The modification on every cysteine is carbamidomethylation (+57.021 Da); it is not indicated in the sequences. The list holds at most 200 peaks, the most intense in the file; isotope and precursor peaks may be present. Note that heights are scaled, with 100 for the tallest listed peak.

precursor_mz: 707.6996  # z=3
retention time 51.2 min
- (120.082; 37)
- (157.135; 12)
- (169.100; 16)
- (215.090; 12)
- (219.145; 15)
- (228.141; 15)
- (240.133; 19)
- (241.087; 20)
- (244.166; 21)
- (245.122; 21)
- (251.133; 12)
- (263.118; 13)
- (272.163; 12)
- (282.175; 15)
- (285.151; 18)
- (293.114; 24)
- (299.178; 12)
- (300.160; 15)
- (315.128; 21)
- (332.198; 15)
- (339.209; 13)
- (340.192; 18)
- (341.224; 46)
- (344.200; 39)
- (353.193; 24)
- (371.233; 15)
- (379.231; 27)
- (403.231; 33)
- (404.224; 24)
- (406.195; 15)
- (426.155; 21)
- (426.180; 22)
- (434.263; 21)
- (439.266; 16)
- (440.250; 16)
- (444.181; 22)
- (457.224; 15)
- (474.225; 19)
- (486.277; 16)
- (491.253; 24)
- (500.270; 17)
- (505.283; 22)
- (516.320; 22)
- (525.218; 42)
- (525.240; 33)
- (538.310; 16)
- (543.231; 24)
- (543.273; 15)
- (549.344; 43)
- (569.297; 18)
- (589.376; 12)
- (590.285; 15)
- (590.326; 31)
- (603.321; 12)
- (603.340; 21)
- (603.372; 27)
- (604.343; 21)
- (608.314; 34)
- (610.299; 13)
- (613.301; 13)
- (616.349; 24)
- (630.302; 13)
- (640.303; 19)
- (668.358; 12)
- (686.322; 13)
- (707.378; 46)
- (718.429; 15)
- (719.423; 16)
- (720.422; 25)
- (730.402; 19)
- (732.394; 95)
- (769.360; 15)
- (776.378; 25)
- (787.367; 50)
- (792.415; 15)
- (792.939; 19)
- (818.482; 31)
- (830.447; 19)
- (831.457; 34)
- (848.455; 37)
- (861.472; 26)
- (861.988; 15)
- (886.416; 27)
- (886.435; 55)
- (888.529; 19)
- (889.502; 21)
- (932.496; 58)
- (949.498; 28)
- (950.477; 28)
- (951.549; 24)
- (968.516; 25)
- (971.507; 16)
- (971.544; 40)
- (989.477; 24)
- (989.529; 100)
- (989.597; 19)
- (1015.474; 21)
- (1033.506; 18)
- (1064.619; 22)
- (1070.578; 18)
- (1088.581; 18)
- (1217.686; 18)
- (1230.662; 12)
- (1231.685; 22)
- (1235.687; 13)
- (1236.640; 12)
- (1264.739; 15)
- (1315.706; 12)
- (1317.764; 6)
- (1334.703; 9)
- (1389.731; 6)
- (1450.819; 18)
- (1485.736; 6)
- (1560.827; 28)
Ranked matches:
#1 EEGQVPFVFVGTVESIANAK, firm
Modified residues: none; Formula: C96H149N23O31; Calculated mass: 2120.0790 Da; Share of listed intensity explained: 34%; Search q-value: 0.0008; Order not fixed by the main ion series: E1-Q4, N18-K20
Assignments: immonium F at 120.08, b2-H2O at 241.09, int. SIA at 272.16, y3 at 332.20, int. VPF at 344.20, y4 at 403.23, b4-H2O at 426.16, b4 at 444.18, y5 at 516.32, b5-H2O at 525.24, b5 at 543.23, y6 at 603.34, b6 at 640.30, y7 at 732.39, b7-H2O at 769.36, b7 at 787.37, y16-H2O²⁺ at 830.45, y8 at 831.46, b8 at 886.44, y9 at 932.50, y10-H2O at 971.51, y10 at 989.53, b9-H2O at 1015.47, b9 at 1033.51, y11-H2O at 1070.58, y11 at 1088.58, y12 at 1235.69, b13 at 1389.73, y15-H2O at 1560.83

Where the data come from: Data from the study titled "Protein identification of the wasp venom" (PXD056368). Conditions of this sample: organism: Vespa mandarinia; material: venom sac (female wasp); extract: acetone-precipitated protein, SDS-PAGE in-gel tryptic digest. Digestion: trypsin. The instrument was TripleTOF 5600+.